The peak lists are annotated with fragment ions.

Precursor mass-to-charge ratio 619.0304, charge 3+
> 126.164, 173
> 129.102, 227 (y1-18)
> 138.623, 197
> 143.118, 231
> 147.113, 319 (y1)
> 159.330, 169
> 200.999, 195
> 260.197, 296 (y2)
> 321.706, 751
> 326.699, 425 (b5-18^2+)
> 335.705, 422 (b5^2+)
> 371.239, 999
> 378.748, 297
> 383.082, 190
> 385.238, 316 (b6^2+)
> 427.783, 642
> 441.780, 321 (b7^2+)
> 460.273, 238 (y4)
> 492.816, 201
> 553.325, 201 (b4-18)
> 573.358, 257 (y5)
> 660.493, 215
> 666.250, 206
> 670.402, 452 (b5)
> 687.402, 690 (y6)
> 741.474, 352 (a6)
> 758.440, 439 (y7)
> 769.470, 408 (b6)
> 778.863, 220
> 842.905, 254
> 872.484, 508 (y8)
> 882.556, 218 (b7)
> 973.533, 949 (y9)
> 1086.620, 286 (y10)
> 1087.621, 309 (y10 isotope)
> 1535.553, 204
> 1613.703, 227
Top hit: (cam)-KRQTVVLTNANLAELK
Assignment confidence: moderate, 65%
Observed mass: 1854.069 Da

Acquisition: enzyme=trypsin. The measurements used Orbitrap Exploris 480 as the mass spectrometer and HCD for fragmentation.